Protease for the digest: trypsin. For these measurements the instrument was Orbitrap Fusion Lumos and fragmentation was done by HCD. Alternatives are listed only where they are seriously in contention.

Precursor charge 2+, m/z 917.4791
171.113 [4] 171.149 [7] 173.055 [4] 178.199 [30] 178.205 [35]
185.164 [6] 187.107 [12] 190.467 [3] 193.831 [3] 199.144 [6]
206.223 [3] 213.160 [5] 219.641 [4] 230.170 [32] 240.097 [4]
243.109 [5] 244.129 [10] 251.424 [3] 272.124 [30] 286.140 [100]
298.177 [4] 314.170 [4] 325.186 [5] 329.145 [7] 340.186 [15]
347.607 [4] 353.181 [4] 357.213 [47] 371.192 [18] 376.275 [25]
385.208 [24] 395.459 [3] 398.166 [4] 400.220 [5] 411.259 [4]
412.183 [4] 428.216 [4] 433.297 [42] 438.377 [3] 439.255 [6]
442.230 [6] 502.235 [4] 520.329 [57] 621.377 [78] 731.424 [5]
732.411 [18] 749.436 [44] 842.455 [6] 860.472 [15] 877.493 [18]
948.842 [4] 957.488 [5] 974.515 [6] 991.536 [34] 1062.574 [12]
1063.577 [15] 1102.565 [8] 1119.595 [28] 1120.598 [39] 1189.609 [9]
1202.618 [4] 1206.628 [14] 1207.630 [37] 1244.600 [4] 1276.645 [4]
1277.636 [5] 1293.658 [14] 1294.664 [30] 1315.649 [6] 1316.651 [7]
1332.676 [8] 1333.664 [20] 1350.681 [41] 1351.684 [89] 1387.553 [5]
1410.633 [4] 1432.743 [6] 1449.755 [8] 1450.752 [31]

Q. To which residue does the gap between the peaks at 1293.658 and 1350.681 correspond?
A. Measured gap 57.023 versus residue mass 57.021: a match to glycine (G).

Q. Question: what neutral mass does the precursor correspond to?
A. Subtract 1.00728 from the m/z and multiply the result by 2: 1832.944 Da.

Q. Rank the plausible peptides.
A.
  IGDVVGSSGANQQTSGK[TMT6plex] (confidence 99%)

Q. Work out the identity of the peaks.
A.
m/z 171.113: b2
m/z 171.149: internal VV-CO
m/z 173.055: internal GD
m/z 199.144: internal VV
m/z 230.170: intact tag
m/z 243.109: internal NQ
m/z 244.129: internal VGS
m/z 272.124: internal GDV
m/z 286.140: b3
m/z 314.170: internal DVV
m/z 357.213: a4
m/z 371.192: internal GDVV
m/z 376.275: y1
m/z 385.208: b4
m/z 433.297: y2
m/z 520.329: y3
m/z 621.377: y4
m/z 731.424: y5-H2O
m/z 732.411: y5-NH3
m/z 749.436: y5
m/z 860.472: y6-NH3
m/z 877.493: y6
m/z 974.515: y7-NH3
m/z 991.536: y7
m/z 1062.574: y8
m/z 1063.577: y8 M+1
m/z 1102.565: y9-NH3
m/z 1119.595: y9
m/z 1189.609: y10-NH3
m/z 1206.628: y10
m/z 1293.658: y11
m/z 1332.676: y12-H2O
m/z 1333.664: y12-NH3
m/z 1350.681: y12
m/z 1449.755: y13

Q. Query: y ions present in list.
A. y1, y2, y3, y4, y5, y6, y7, y8, y9, y10, y11, y12 and y13.

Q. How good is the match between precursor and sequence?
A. That is an error of +0.3 ppm, since the calculated m/z is 917.4788.

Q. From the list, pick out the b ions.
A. b2, b3 and b4.

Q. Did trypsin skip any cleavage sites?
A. The peptide contains none.